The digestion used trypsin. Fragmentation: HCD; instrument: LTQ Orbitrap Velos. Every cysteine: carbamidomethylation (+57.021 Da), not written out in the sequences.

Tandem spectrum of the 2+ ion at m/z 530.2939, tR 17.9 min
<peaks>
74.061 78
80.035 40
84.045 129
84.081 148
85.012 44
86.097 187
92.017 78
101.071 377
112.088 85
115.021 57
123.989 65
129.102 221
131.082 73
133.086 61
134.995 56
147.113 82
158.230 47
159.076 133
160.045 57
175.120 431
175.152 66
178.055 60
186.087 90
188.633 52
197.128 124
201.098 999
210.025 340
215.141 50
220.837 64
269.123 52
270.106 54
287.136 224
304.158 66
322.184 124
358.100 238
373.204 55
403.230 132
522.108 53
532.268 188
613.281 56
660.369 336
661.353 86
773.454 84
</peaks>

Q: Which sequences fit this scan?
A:
1) TGQIKEVER | 99%

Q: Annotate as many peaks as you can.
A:
mz,ion
74.061,a1
84.045,Imm-E-H2O
84.081,Imm-K-NH3
86.097,Imm-L/I
101.071,Imm-Q
112.088,Imm-R-NH3
131.082,a2
159.076,b2
175.120,y1
269.123,b3-H2O
270.106,b3-NH3
287.136,b3
304.158,y2
403.230,y3
532.268,y4
660.369,y5
773.454,y6

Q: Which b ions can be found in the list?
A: b2 and b3.